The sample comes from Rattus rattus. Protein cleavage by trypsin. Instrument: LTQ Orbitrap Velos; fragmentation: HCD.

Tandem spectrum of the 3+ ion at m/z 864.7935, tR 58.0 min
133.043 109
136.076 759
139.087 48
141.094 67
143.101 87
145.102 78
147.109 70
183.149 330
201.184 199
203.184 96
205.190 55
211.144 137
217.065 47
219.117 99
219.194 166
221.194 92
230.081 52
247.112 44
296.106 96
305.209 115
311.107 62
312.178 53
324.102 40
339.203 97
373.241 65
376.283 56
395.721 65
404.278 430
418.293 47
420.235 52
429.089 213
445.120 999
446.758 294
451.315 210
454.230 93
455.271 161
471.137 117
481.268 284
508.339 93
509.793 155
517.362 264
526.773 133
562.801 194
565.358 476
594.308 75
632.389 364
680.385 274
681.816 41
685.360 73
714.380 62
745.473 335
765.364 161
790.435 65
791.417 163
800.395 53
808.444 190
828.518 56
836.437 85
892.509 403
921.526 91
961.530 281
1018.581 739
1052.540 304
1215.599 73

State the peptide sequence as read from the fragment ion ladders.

Precursor record: m/z 864.7935 | charge 3+ | neutral mass 2591.359 Da.

Series: y; read from: C-terminus; start: water plus a proton (19.018):
y1 451.315: +432.297 = K(+304.21)
y2 508.339: +57.024 = G
y3 565.358: +57.019 = G
y4 680.385: +115.027 = D
y5 808.444: +128.059 = Q
y6 921.526: +113.082 = L/I
y7 1018.581: +97.055 = P
Step from the final y ion to the whole peptide (MH+): 1573.78 = a gap, not read here

Start at 1.007 (a proton) and follow the b series from the N-terminus:
b1 404.278: +403.271 = V with the terminal +304.21
b2 517.362: +113.084 = L/I
b3 632.389: +115.027 = D
b4 745.473: +113.084 = L/I
b5 892.509: +147.036 = M(+15.99)
b6 1052.540: +160.031 = C(+57.02)
b7 1215.599: +163.059 = Y

Joining the ladders at b 1215.599 and y 1018.581: 359.19 = a gap, not read here

Combined: (+304.21)-VLDLM(+15.99)C(+57.02)Y[359.19 Da]PLQDGGK(+304.21). These steps give only the mass of each gap. L stands for leucine or isoleucine, which have the same mass.

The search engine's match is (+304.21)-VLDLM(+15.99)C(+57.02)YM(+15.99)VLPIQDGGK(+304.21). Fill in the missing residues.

359.19: M(+15.99)VL, 359.188 by calculation
Calculated mass 2591.362 Da; observed 2591.359 Da.

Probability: 99%
Identified fragments: 133.043 is imm(C(cam)), 136.076 is imm(Y), 183.149 is internal LP-CO, 211.144 is internal LP, 219.117 is internal M(+15.99)V-CO, 247.112 is internal M(+15.99)V, 296.106 is internal C(+57.02)Y-CO, 305.209 is tag ion, 311.107 is internal YM(+15.99), 324.102 is internal C(+57.02)Y, 339.203 is internal PIQ, 376.283 is a(1), 395.721 is y(5)-H2O(2+), 404.278 is b(1), 451.315 is y(1), 454.230 is internal PIQD, 471.137 is internal M(+15.99)C(+57.02)Y, 508.339 is y(2), 509.793 is y(7)(2+), 517.362 is b(2), 565.358 is y(3), 632.389 is b(3), 680.385 is y(4), 745.473 is b(4), 790.435 is y(5)-H2O, 791.417 is y(5)-NH3, 808.444 is y(5), 828.518 is b(5)-CH4SO, 892.509 is b(5), 921.526 is y(6), 1018.581 is y(7), 1052.540 is b(6), 1215.599 is b(7)